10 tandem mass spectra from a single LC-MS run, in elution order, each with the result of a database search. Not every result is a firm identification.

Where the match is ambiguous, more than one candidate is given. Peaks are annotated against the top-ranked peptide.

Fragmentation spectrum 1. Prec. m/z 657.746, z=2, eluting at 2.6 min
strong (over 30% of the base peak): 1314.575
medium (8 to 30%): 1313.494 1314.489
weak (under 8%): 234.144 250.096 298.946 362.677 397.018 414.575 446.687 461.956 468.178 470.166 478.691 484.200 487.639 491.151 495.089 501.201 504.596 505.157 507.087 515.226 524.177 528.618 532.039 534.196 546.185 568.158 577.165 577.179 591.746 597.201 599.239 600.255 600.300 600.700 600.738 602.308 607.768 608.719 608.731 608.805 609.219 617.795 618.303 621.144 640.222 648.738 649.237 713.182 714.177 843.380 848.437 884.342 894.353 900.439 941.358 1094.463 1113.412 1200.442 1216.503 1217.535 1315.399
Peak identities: 602.308 = y5, 648.738 = p-H2O^2, 649.237 = p-NH3^2, 713.182 = b7, 843.380 = y8-H3PO4, 884.342 = y7, 941.358 = y8, 1113.412 = y10, 1200.442 = y11, 1314.489 = p
First choice: NSDGGS[+79.9663]DPETQK
Confidence: 0.90
Could also be: none found
Calculated monoisotopic mass: 1313.4773 Da
Protein: WW domain-binding protein 4 (WBP4, O75554)
Residues: 257-268
Taxon: Homo sapiens
Order not shown by the fragments: D3-G4, S6-D7, P8-K12

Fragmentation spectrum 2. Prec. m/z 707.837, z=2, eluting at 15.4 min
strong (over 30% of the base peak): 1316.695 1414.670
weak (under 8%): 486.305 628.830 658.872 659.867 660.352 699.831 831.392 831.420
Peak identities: 486.305 = y4, 831.392 = b9-H3PO4, 1414.670 = p
First choice: RSATSTSAS[+79.9663]PTLR
Confidence: 0.30
Could also be: RSATSTS[+79.9663]ASPTLR, 0.05; RS[+79.9663]ATSTSASPTLR, 0.05; RSATS[+79.9663]TSASPTLR, 0.05; none of these, 0.55
Positional isomers that this scan does not fully resolve.

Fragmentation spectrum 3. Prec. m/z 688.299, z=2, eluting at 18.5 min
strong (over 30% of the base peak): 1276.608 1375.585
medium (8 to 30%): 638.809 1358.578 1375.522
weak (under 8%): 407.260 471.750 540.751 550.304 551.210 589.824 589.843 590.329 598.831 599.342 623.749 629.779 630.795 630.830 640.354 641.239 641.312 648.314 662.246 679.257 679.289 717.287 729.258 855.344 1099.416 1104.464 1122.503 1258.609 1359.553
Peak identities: 641.312 = y5, 679.289 = p-H2O^2, 1375.585 = p
First choice: RPQS[+79.9663]ADAYMTR
Confidence: 0.55
Could also be: none of these, 0.45

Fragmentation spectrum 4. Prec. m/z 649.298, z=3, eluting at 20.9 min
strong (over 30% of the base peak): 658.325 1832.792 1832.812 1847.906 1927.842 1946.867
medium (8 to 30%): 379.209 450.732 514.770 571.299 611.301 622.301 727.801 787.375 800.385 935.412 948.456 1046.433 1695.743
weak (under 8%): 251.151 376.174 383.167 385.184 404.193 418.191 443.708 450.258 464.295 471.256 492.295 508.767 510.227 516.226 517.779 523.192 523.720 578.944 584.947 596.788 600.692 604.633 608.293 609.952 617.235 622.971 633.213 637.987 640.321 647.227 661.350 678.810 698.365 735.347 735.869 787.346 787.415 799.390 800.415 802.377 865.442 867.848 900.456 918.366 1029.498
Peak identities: 251.151 = b2, 379.209 = b3, 385.184 = y7-H2O^2, 450.732 = y8^2, 492.295 = b4, 514.770 = y9^2, 523.720 = b9^2, 571.299 = y5, 640.321 = y6-H2O, 658.325 = y6, 678.810 = y13-H3PO4^2, 727.801 = y13^2, 735.347 = y14-H3PO4^2, 787.375 = y7, 799.390 = y15-H3PO4^2, 900.456 = y8, 918.366 = b8, 948.456 = b9-H3PO4, 1046.433 = b9, 1695.743 = y15, 1832.792 = y16
First choice: LHQLS[+79.9663]GSDQLESTAHSR
Confidence: 0.60
Could also be: LHQLSGS[+79.9663]DQLESTAHSR, 0.35
Positional isomers that this scan does not fully resolve.
Protein: C-Jun-amino-terminal kinase-interacting protein 4 (SPAG9, O60271)
Residues: 179-195
Taxon: Homo sapiens

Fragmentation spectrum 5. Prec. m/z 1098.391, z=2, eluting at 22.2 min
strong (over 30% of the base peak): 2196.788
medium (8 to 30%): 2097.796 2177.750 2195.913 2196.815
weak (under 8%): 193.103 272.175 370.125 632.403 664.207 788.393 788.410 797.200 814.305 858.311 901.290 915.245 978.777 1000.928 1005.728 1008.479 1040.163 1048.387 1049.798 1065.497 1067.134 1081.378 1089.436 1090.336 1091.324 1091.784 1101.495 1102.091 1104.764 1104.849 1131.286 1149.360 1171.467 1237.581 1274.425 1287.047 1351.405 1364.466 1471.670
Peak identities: 272.175 = y2, 370.125 = b3-H2O, 788.393 = y7, 1008.479 = y9, 1065.497 = y10, 1090.336 = b10-H3PO4, 1131.286 = b9
First choice: EEEC[+57.0215]DS[+79.9663]EGDGYGSDSNIPR
Confidence: 0.60
Could also be: none of these, 0.40

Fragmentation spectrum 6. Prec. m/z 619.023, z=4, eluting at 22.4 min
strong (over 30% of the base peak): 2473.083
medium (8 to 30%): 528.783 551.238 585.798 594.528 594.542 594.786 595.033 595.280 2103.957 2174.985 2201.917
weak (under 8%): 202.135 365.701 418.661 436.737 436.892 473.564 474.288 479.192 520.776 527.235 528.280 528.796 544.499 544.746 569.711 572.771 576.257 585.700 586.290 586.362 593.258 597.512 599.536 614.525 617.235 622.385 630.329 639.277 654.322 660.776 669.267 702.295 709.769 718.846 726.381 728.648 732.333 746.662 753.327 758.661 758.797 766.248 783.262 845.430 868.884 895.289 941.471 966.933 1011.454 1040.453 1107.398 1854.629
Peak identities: 365.701 = y6^2, 479.192 = EHDP internal, 528.280 = y9^2, 551.238 = y18^4, 585.798 = y10^2, 594.528 = p-H3PO4^4, 614.525 = p-H2O^4, 654.322 = y11^2, 660.776 = b12-H3PO4^2, 702.295 = y17^3, 709.769 = b12^2, 718.846 = y12^2, 845.430 = y7, 941.471 = y8-NH3, 2103.957 = b19-H3PO4, 2174.985 = y19-H3PO4, 2201.917 = b19, 2473.083 = p
First choice: SLAPDRS[+79.9663]DDEHDPLDNTSRPR
Confidence: 0.75
Could also be: S[+79.9663]LAPDRSDDEHDPLDNTSRPR, 0.15
Positional isomers that this scan does not fully resolve.
Protein: Unconventional myosin-XVIIIa (MYO18A, Q92614)
Residues: 2014-2034
Taxon: Homo sapiens

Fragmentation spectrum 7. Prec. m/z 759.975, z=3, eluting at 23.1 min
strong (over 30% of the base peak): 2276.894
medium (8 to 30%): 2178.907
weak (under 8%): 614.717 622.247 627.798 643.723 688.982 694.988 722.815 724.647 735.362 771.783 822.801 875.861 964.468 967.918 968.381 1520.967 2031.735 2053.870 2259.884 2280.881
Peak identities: 771.783 = b14^2, 964.468 = y8
First choice: KS[+79.9663]EAGHASS[+79.9663]PDSEVTSLC[+57.0215]QK
Confidence: 0.15
Could also be: KSEAGHASS[+79.9663]PDS[+79.9663]EVTSLC[+57.0215]QK, 0.15; KSEAGHAS[+79.9663]S[+79.9663]PDSEVTSLC[+57.0215]QK, 0.15; none of these, 0.55
Positional isomers that this scan does not fully resolve.

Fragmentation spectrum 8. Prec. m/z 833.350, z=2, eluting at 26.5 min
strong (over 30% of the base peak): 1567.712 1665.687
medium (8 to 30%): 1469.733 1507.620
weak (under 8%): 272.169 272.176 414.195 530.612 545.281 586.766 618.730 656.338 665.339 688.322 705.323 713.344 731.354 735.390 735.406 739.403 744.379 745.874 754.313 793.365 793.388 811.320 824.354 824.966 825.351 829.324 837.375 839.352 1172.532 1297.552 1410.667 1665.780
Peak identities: 272.169 = y2, 586.766 = y10^2, 705.323 = y13-H3PO4^2, 731.354 = b8-H3PO4, 754.313 = y13^2, 811.320 = b8-H2O, 829.324 = b8, 837.375 = y7, 1172.532 = y10, 1507.620 = y13, 1665.687 = p
First choice: SAPAS[+79.9663]PTHPGLMS[+79.9663]PR
Confidence: 0.90
Could also be: none found
Calculated monoisotopic mass: 1664.6783 Da
Protein: Forkhead box protein K1 (FOXK1, P85037)
Residues: 416-430
Taxon: Homo sapiens
Order not shown by the fragments: S1-A2, P3-S5, P6-H8, P9-S13, P14-R15

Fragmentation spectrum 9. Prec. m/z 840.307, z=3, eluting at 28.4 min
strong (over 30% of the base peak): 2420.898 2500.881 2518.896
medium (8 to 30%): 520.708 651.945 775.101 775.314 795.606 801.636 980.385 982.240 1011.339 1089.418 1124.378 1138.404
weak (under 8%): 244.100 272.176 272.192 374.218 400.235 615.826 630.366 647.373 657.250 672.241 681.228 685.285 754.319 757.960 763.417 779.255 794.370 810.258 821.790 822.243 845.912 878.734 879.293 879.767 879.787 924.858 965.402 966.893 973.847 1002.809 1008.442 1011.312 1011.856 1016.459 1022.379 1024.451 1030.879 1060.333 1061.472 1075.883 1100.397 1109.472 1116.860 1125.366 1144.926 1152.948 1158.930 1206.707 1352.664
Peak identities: 272.176 = y2, 400.235 = y3, 681.228 = b11^2, 822.243 = b13^2, 879.293 = b7-H2O, 879.767 = b14^2, 1011.339 = b17-H3PO4^2, 1060.333 = b17^2, 1089.418 = y18-H3PO4^2, 1124.378 = b18^2, 1138.404 = y18^2, 2518.896 = p
First choice: NES[+79.9663]EDNKFSDDS[+79.9663]DDDFVQPR
Confidence: 0.40
Could also be: NESEDNKFS[+79.9663]DDS[+79.9663]DDDFVQPR, 0.40; NES[+79.9663]EDNKFS[+79.9663]DDSDDDFVQPR, 0.10
Positional isomers that this scan does not fully resolve.
Protein: Transcription intermediary factor 1-alpha (TRIM24, O15164)
Residues: 1017-1036
Taxon: Homo sapiens

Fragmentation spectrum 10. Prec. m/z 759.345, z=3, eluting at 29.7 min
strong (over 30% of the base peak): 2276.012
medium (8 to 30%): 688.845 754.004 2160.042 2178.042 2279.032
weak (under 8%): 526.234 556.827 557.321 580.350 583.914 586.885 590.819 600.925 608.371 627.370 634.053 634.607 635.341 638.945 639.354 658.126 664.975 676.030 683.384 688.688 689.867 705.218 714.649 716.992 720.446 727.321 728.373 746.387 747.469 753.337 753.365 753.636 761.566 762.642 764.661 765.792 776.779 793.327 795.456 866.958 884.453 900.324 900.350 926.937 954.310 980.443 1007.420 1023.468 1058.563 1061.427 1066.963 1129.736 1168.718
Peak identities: 556.827 = y9^2, 683.384 = y12-H3PO4^2, 688.845 = y11^2, 728.373 = y6-H2O, 746.387 = y6, 753.337 = p-H2O^3, 900.324 = b8, 1007.420 = b17-NH3^2, 1023.468 = y17^2, 2276.012 = p
First choice: ETS[+79.9663]EGKTSPS[+79.9663]PIRIEEEVK
Confidence: 0.50
Could also be: ETSEGKTS[+79.9663]PS[+79.9663]PIRIEEEVK, 0.15; ETSEGKT[+79.9663]SPS[+79.9663]PIRIEEEVK, 0.10; ET[+79.9663]SEGKTSPS[+79.9663]PIRIEEEVK, 0.05
Positional isomers that this scan does not fully resolve.
Protein: Histone acetyltransferase KAT6B (KAT6B, Q8WYB5)
Residues: 1294-1312
Taxon: Homo sapiens

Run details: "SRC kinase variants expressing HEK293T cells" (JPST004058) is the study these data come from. Sample origin: Homo sapiens. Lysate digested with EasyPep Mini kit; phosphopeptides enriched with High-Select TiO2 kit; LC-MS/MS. The sample: strain: HEK293T; material: cell lysate; extract: TiO2 phosphopeptide enrichment. The proteins were cleaved with trypsin.